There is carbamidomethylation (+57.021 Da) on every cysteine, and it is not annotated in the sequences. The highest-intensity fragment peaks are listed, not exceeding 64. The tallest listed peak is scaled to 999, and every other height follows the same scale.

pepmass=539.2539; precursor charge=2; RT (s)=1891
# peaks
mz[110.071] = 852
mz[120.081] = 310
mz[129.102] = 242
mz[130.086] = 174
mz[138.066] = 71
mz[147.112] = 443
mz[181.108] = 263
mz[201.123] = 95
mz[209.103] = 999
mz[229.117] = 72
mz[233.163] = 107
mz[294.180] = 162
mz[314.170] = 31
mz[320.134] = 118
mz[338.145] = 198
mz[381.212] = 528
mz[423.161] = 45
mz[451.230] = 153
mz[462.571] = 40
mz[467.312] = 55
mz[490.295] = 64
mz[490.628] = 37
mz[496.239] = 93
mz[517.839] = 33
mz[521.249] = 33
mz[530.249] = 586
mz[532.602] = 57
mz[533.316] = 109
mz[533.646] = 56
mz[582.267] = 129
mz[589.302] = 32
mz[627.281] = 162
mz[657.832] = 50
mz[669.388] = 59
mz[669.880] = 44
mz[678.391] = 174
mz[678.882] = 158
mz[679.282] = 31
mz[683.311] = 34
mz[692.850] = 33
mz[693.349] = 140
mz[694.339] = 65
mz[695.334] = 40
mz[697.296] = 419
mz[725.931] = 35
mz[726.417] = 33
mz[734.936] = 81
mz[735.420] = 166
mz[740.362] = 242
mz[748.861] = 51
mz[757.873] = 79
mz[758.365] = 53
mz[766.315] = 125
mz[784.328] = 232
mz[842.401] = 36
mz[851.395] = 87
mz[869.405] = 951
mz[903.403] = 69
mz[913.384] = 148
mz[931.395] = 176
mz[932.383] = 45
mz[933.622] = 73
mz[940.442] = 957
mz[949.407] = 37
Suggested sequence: HAEIMDSFK (confidence 99%)
Monoisotopic mass: 1076.4961 Da
Precursor error: -2.6 ppm
What each peak is: 110.07 immonium H, 120.08 immonium F, 129.10 y(1)-H2O+, 130.09 y(1)-NH3+, 147.11 y(1)+, 181.11 a(2)+, 209.10 b(2)+, 294.18 y(2)+, 314.17 AEI internal, 320.13 b(3)-H2O+, 338.15 b(3)+, 381.21 y(3)+, 451.23 b(4)+, 496.24 y(4)+, 530.25 precursor-H2O++, 582.27 b(5)+, 627.28 y(5)+, 679.28 b(6)-H2O+, 697.30 b(6)+, 740.36 y(6)+, 766.32 b(7)-H2O+, 784.33 b(7)+, 851.40 y(7)-H2O+, 869.41 y(7)+, 903.40 a(8)+, 913.38 b(8)-H2O+, 931.40 b(8)+, 940.44 y(8)+

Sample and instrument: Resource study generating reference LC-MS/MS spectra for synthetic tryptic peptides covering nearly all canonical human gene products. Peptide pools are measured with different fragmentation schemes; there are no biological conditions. The sample: run type: standard. Fragmentation was carried out by HCD. Sample: chemically synthesised peptides.